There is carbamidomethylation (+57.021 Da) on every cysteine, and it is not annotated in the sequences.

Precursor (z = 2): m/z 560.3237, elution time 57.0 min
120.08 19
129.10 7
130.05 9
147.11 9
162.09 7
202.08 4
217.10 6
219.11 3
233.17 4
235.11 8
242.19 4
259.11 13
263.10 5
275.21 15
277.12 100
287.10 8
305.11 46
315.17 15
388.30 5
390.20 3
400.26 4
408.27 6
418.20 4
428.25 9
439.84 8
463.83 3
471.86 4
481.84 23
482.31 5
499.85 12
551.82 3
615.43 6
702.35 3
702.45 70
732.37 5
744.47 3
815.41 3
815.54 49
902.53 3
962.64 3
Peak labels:
- y1 +K, 147.11
- y2 +K, 275.21
- y3 +L, 388.30
- y5 +NL, 615.43
- y6 +S, 702.45
- y7 +I, 815.54
- y7^2, 408.27
- b2 +[+42.0106]-DF, 305.11
- b3 +I, 418.20
- y1-H2O, 129.10
- b2-H2O, 287.10
- a1, 130.05
- a2, 277.12
- a3, 390.20
- internal SN, 202.08
- internal LK, 242.19
- internal ISN, 315.17
- internal ISNL, 428.25
- imm. F, 120.08
Top candidate: [+42.0106]-DFISNLLKK
Confidence: near certain
Could also be: none found
Modified residues: acetylation on the N-terminus
Theoretical neutral mass: 1118.6336 Da
Precursor error: -0.6 ppm
Matched intensity: 75%
Cleavages seen: 6 of 8
Measured neutral mass: 1118.633 Da
Stretches of unproven order: D1-F2, N5-L6

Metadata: The sample comes from Homo sapiens. The enzyme used for digestion was trypsin. These are HCD spectra.